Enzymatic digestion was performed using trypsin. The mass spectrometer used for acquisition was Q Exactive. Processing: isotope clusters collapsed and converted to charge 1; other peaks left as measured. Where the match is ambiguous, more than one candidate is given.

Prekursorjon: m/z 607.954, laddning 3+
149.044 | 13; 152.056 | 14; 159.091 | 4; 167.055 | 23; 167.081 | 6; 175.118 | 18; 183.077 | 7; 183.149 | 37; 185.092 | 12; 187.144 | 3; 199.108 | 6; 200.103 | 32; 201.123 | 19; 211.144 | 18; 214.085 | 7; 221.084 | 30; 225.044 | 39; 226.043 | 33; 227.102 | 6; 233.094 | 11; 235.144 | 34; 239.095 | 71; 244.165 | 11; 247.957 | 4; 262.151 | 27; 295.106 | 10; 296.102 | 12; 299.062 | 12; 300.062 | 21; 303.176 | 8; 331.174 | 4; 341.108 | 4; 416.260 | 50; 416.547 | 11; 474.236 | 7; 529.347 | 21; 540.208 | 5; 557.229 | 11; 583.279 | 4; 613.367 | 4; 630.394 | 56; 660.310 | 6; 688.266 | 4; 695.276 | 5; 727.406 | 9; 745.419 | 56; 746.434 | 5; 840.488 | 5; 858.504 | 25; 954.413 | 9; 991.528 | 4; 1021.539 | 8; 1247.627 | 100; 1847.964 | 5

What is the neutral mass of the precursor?
1820.840 Da = 3 × (m/z − 1.00728).

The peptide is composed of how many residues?
The peptide is 15 residues long.

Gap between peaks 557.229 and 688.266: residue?
Delta = 131.037; match: methionine (M) (residue mass 131.040).

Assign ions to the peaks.
175.118 y1+
303.176 y2+
416.260 y3+
529.347 y4+
630.394 y5+
745.419 y6+
858.504 y7+
200.103 b2+
557.229 b5+
688.266 b6+
613.367 y5-NH3+
727.406 y6-H2O+
840.488 y7-H2O+
1247.627 y10-H2O+
183.077 b2-NH3+
540.208 b5-NH3+

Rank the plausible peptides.
AQQDNMEM(+15.99)LDTILQR
Confidence: 0.95
Other candidates: AQQDNM(+15.99)EMLDTILQR, 0.05

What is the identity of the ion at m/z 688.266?
The signal at m/z 688.266 is annotated b6+: the first 6 residues (AQQDNM), charge 1+.

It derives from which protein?
Saccharopine dehydrogenase (aass-1, U4PFH6), residues 121 to 135.

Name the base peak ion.
m/z 1247.627 corresponds to y10-H2O+, i.e. the last 10 residues (MEMLDTILQR), charge 1+ after loss of water.